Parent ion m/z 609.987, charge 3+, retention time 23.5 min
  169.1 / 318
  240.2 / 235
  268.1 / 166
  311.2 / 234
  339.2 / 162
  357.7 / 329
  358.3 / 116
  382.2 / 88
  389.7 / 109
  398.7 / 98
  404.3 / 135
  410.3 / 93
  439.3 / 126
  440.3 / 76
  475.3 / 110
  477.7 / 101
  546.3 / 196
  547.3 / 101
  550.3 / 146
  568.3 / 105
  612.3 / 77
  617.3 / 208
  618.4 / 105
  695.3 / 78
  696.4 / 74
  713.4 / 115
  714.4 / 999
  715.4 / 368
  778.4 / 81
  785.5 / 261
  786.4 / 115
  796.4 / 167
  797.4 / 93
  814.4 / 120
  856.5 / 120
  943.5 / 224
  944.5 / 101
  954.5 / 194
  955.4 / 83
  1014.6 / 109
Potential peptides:
1. APVAASDTTASAAPAAAKEK	99%
Calculated monoisotopic mass: 1826.9374 Da
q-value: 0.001
Protein: Rhodanese domain-containing protein (CHLRE_05g247450v5, A0A2K3DS48)
Protein positions: 790-809
Protein's organism: Chlamydomonas reinhardtii
Order taken from the database: A1-P2, S6-D7, K18-K20
Fragment annotation: 169.1 -> b2, 240.2 -> a3, 268.1 -> b3, 311.2 -> a4, 339.2 -> b4, 357.7 -> y7^2, 404.3 -> y3, 410.3 -> b5, 475.3 -> y4, 477.7 -> b11-H2O^2, 546.3 -> y5, 612.3 -> b7, 617.3 -> y6, 618.4 -> y6 isotope, 695.3 -> b8-H2O, 713.4 -> b8, 714.4 -> y7, 715.4 -> y7 isotope, 785.5 -> y8, 796.4 -> b9-H2O, 797.4 -> b9-H2O isotope, 814.4 -> b9, 856.5 -> y9, 943.5 -> y10, 944.5 -> y10 isotope, 954.5 -> b11-H2O, 955.4 -> b11-H2O isotope, 1014.6 -> y11

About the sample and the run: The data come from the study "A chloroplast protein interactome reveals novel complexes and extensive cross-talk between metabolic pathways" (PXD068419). Biological source: Chlamydomonas reinhardtii. The sample: material: cells; genotype: expressing Venus-3xFLAG-tagged chloroplast protein; treatment: anti-FLAG affinity purification; medium: TP medium, air bubbling, 150 umol photons m-2 s-1 light; extract: FLAG pull-down eluate, in-gel tryptic digest. The protease used was trypsin. MS used: Orbitrap Fusion Lumos. Fragment m/z values are accurate only to about 0.5.